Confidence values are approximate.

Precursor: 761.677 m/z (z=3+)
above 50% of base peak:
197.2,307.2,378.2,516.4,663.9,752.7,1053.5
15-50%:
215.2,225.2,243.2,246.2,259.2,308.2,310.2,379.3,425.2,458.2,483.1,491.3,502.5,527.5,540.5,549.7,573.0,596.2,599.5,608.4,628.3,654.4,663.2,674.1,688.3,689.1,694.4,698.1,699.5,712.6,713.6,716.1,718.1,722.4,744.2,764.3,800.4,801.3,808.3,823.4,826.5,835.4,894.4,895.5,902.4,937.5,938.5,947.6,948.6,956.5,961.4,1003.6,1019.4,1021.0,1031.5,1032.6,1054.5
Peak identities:
a2 215.2
b2 243.2
y2 246.2
y4 458.2
y9^2 527.5
y6 688.3
y14^2 826.5
y16-H2O^2 947.6
y8 or y16^2 956.5
b17^2 1019.4
y17^2 1021.0
y9 1053.5
y9 isotope 1054.5
Best candidate: ELEEMIENLEPHMDDPDVK (0.99)
Modified residues: none
Chemical formula: C96H151N23O37S2
Monoisotopic mass: 2282.0083 Da
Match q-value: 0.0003
Protein match: Serine/threonine-protein phosphatase 4 regulatory subunit 1 (Ppp4r1, Q8K2V1)
Position in protein: 507-525
Species: Mus musculus
Measured neutral mass: 2282.009 Da

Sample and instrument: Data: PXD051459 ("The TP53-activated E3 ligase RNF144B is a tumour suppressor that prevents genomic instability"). Sample from Mus musculus. Sample details: material: oncogene-expressing (E1A, HRas G12V) mouse embryonic fibroblasts; genotype: Rnf144b knockdown (shRNA); medium: DMEM with 10% FBS. Protease used: trypsin. Instrument: Orbitrap Eclipse, HCD. Fragment masses are of low resolution, good to about 0.5 m/z.